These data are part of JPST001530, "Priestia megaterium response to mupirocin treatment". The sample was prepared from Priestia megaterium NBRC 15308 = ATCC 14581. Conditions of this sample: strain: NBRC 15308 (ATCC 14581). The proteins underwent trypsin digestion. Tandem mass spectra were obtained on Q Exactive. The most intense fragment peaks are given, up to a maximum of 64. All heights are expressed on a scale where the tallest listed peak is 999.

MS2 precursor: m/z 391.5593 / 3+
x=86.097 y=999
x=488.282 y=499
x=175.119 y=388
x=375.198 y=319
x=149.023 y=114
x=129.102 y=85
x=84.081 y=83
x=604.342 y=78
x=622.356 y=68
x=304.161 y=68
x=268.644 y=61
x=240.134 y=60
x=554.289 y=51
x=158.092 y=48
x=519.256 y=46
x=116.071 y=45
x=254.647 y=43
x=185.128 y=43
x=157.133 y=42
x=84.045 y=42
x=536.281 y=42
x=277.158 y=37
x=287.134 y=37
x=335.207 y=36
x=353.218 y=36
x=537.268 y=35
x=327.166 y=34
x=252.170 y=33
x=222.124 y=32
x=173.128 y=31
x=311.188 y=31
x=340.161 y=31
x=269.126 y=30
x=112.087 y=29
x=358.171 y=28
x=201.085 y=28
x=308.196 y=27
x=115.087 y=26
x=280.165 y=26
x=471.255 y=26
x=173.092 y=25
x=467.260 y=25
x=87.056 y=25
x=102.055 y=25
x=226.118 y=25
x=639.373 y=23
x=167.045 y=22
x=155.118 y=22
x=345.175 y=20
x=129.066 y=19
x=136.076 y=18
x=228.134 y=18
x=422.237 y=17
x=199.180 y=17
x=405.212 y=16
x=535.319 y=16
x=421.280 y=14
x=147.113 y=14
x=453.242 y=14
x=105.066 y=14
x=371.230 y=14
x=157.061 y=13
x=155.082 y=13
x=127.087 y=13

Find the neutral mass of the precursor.
1171.656 Da [(m/z − 1.00728) × 3].

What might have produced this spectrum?
EKLNSILAER
Confidence in the match: secure, 99%
Close rivals: none in contention

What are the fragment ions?
84.05 (imm E-H2O), 84.08 (imm K-NH3), 86.10 (imm L/I), 87.06 (imm N), 102.06 (a1), 112.09 (imm R-NH3), 157.13 (LA-CO internal), 158.09 (y1-NH3), 173.09 (AE-CO internal), 175.12 (y1), 185.13 (LA internal), 201.09 (AE internal), 228.13 (LN internal), 240.13 (b2-H2O), 287.13 (y2-NH3), 304.16 (y2), 353.22 (b3-H2O), 358.17 (y3-NH3), 371.23 (b3), 375.20 (y3), 467.26 (b4-H2O), 471.26 (y4-NH3), 488.28 (y4), 554.29 (b5-H2O)

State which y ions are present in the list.
y1, y2, y3 and y4.

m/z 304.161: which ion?
For m/z 304.161, the assignment is y2: the last 2 residues (ER), charge 1+.

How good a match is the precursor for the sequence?
Theoretical m/z 391.5593; mass error 0.0 ppm.

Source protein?
ATP-dependent Clp protease proteolytic subunit (clpP, A0A0B6AP00), residues 148 to 157.